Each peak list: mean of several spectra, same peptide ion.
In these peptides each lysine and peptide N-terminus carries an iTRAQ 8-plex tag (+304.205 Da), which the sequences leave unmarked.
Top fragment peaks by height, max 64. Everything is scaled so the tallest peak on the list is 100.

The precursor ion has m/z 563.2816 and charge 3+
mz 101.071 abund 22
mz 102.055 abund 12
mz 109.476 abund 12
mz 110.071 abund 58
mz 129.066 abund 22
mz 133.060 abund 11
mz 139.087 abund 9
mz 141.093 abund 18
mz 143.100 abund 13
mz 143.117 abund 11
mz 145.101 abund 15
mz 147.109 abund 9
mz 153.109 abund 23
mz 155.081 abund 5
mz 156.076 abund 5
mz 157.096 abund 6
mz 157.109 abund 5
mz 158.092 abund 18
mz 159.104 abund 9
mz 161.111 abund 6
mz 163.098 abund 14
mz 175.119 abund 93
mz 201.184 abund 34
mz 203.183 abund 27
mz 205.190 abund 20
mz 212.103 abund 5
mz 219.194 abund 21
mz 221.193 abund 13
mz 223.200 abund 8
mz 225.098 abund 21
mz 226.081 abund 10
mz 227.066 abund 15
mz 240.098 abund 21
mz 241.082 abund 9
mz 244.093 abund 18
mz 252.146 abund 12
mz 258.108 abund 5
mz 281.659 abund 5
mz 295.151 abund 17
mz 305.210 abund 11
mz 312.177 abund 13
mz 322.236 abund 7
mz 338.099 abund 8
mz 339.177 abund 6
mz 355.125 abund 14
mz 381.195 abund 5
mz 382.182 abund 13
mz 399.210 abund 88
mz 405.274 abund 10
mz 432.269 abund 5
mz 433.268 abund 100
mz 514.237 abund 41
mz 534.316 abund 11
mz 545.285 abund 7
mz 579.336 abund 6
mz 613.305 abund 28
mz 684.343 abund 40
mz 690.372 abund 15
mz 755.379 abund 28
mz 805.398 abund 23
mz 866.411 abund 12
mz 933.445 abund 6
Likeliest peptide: QEQDQAAVDSHR
Assignment confidence: 99%
Mods: only the fixed ones; Molecular formula: C61[13C]7H110N23[15N]O26; Backbone bonds with an ion: 10 of 11; Source protein: 3-ketoacyl-CoA thiolase 2, peroxisomal (PED1, Q56WD9); Organism: Arabidopsis thaliana
Fragment annotation:
m/z 175.119: y1+
m/z 312.177: y2+
m/z 399.210: y3+
m/z 514.237: y4+
m/z 613.305: y5+
m/z 684.343: y6+
m/z 755.379: y7+
m/z 433.268: b1+
m/z 690.372: b3+
m/z 805.398: b4+
m/z 157.109: y1-H2O+
m/z 158.092: y1-NH3+
m/z 295.151: y2-NH3+
m/z 381.195: y3-H2O+
m/z 382.182: y3-NH3+
m/z 866.411: y8-NH3+
m/z 545.285: b2-NH3+
m/z 405.274: a1+
m/z 534.316: a2+
m/z 225.098: int SH
m/z 240.098: int EQ-H2O
m/z 244.093: int QD
m/z 258.108: int EQ
m/z 101.071: imm. Q
m/z 102.055: imm. E
m/z 110.071: imm. H
m/z 305.210: intact tag

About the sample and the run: organism=Arabidopsis thaliana. Acquired with HCD fragmentation.